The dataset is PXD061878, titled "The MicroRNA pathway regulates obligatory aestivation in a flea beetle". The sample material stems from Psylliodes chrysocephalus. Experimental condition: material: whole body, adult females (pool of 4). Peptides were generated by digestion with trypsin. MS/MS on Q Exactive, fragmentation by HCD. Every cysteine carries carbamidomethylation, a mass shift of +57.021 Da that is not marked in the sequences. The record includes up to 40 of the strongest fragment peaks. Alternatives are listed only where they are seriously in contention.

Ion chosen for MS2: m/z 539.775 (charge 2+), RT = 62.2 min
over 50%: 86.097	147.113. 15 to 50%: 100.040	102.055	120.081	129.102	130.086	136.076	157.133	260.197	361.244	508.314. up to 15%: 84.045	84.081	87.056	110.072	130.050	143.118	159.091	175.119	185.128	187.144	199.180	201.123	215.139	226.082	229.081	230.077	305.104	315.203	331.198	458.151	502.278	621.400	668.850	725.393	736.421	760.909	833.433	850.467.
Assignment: (ac)-GENDLFTIK, very high
Molecular formula: C48H75N11O17 | Share of listed intensity explained: 76% | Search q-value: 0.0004 | Protein match: SET domain-containing protein (PSYICH_LOCUS5803, A0A9P0CRW8) | Protein positions: 2-10 | Organism: Psylliodes chrysocephalus | Residues the ladder does not order: none
Peak annotations:
immonium L/I: 86.097
y_1: 147.113
immonium E: 102.055
immonium F: 120.081
b_1: 100.040
y_3: 361.244
y_4: 508.314
y_1-H2O: 129.102
y_2: 260.197
y_1-NH3: 130.086
b_4: 458.151
b_2: 229.081
immonium K-NH3: 84.081
y_5: 621.400
y_7: 850.467
y_6: 736.421
int(TI): 215.139
immonium E-H2O: 84.045
int(TI-CO): 187.144
immonium N: 87.056
int(ND): 230.077
y_7-NH3: 833.433